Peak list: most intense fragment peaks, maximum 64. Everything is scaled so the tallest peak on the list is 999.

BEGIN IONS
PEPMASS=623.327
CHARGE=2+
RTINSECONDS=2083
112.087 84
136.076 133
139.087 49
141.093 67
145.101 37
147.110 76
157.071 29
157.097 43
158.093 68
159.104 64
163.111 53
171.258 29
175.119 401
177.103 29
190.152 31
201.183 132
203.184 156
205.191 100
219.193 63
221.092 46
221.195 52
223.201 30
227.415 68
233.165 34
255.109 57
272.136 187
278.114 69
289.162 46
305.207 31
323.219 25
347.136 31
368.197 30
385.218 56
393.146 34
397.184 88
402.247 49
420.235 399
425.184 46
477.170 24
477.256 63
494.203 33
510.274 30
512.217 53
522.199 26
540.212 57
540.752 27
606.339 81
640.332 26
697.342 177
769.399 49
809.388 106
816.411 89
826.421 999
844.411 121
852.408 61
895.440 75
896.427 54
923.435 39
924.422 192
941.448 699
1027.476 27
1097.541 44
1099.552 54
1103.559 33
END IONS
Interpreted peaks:
mz,ion
175.119,y1 +R
289.162,y2 +N
402.247,y3 +I
606.339,y5 +GF
769.399,y6 +Y
826.421,y7 +G
420.235,b1 +[iTRAQ8plex]-N[Deamidated]
477.256,b2 +G
640.332,b3 +Y
697.342,b4 +G
844.411,b5 +F
158.093,y1-NH3
272.136,y2-NH3
385.218,y3-NH3
809.388,y7-NH3
221.092,GY internal
278.114,GYG internal
425.184,GYGF internal
112.087,immonium R-NH3
136.076,immonium Y
Leading candidate: [iTRAQ8plex]-N[Deamidated]GYGFINR
Confidence in the match: almost certain, 99%
PTMs: an iTRAQ 8-plex tag on the N-terminus and deamidation on N1
Elemental formula: C49[13C]7H84N15[15N]O16
Backbone bonds with an ion: 7 of 7
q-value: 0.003
Order not fixed by the main ion series: none

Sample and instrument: Sample from Capra hircus. Sample details: strain: Anhui white goat; material: ovary; itraq mix: prepubertal and pubertal ovaries. Protease: trypsin. Instrument for these spectra: Q Exactive HF.